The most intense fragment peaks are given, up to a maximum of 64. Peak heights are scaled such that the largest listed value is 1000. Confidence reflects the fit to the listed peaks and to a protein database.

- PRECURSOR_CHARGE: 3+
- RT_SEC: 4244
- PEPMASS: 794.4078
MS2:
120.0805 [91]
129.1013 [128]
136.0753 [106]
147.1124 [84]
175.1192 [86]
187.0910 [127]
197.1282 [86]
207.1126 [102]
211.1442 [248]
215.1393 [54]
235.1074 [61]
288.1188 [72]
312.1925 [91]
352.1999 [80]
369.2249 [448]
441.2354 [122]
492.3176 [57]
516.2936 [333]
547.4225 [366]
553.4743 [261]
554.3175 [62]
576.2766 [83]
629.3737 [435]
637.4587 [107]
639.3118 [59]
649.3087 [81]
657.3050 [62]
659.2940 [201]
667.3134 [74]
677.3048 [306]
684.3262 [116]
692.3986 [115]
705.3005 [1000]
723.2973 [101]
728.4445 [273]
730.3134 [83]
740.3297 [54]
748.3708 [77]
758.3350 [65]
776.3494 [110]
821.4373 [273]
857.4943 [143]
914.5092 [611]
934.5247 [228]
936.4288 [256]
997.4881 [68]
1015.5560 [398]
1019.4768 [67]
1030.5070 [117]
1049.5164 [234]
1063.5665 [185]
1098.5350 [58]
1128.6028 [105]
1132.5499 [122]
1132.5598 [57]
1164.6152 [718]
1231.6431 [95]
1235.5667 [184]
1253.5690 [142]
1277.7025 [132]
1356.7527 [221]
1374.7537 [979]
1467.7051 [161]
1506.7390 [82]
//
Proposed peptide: AYTEKDDLITCLTGEVIFPPR
Chance of being right: 0.99
Modifications: none
Calculated monoisotopic mass: 2380.1984 Da
Error: +1.3 ppm
Matched intensity: 37%
Measured neutral mass: 2380.202 Da
Peak assignments:
mz,ion
175.1192,y1+
369.2249,y3+
516.2936,y4+
629.3737,y5+
728.4445,y6+
857.4943,y7+
914.5092,y8+
1015.5560,y9+
1231.6431,y11+
235.1074,b2+
936.4288,b8+
1049.5164,b9+
1253.5690,b11+
1467.7051,b13+
352.1999,y3-NH3+
1132.5499,b10-H2O+
1235.5667,b11-H2O+
207.1126,a2+
288.1188,internal-TGE
120.0805,immonium F
136.0753,immonium Y

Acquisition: The digesting enzyme was trypsin.